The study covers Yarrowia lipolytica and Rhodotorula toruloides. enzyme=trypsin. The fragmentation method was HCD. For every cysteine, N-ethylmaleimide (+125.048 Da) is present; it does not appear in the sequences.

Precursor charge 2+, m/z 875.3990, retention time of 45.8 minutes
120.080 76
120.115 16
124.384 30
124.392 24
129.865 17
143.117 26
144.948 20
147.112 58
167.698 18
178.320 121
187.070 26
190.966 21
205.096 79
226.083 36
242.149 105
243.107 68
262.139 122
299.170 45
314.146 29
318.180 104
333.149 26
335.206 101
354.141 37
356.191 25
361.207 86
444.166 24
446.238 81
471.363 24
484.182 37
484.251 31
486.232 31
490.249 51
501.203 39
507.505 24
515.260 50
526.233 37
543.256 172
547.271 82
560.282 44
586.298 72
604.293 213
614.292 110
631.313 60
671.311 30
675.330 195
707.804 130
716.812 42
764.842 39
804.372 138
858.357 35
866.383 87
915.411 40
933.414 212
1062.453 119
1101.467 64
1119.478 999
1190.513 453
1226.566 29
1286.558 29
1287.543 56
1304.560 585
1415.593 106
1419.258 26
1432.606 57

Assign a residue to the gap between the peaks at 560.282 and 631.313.
The peaks are 71.031 apart, matching alanine (A) with residue mass 71.037.

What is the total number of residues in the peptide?
The peptide has 17 residues.

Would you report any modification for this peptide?
None to report.

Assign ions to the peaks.
y11 = 1119.478, y13 = 1304.560, y12 = 1190.513, y6 = 604.293, y9 = 933.414, y7 = 675.330, b5-17 = 543.256, y8 = 804.372, y14-18(2+) = 707.804, y2 = 262.139, y10 = 1062.453, b6-17 = 614.292, y14-17 = 1415.593, int LQ = 242.149, b3 = 318.180, precursor-18(2+) = 866.383, y3 = 361.207, y5 = 547.271, b4 = 446.238, b2 = 205.096, F immonium = 120.080, int QN = 243.107, y11-18 = 1101.467, b6 = 631.313, y1 = 147.112, y14 = 1432.606, y4 = 490.249, int GLQ = 299.170, b5 = 560.282, y14(2+) = 716.812, y9-18 = 915.411, y15-17(2+) = 764.842, b7-17 = 671.311, y13-18 = 1286.558, int QNA = 314.146, int GE = 187.070, int LQN = 356.191

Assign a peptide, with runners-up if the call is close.
FGLQNAGEEEAGGEVDK
Reliability: very strong

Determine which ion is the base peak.
The ion y11 accounts for m/z 1119.478: the last 11 residues (GEEEAGGEVDK), charge 1+.